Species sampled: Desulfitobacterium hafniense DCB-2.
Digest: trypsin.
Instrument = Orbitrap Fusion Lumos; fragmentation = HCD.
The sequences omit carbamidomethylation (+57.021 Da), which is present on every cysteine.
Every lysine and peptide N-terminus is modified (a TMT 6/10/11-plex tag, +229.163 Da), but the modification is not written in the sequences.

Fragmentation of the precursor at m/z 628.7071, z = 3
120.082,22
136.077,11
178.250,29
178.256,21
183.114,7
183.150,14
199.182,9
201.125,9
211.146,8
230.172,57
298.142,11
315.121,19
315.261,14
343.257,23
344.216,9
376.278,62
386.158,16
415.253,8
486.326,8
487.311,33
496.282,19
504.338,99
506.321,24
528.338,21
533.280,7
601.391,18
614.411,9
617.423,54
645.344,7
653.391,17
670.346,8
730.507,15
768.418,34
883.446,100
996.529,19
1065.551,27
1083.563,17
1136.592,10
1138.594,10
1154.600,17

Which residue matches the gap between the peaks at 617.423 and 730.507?
The residue matching the gap of 113.084 is leucine or isoleucine (L/I), residue mass 113.084.

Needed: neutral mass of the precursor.
1883.099 Da, where the mass equals 3 times (m/z − 1.00728).

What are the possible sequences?
IYFDDLSALIQK
Confidence: 0.99

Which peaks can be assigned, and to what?
m/z 883.446: b5
m/z 504.338: y2
m/z 376.278: y1
m/z 230.172: tag ion
m/z 617.423: y3
m/z 768.418: b4
m/z 487.311: y2-NH3
m/z 1065.551: b7-H2O
m/z 506.321: b2
m/z 343.257: b1
m/z 120.082: imm. F
m/z 996.529: b6
m/z 1083.563: b7
m/z 1154.600: b8
m/z 653.391: b3
m/z 730.507: y4
m/z 315.261: a1
m/z 136.077: imm. Y
m/z 1136.592: b8-H2O
m/z 201.125: int. LS
m/z 486.326: y2-H2O
m/z 183.114: int. LS-H2O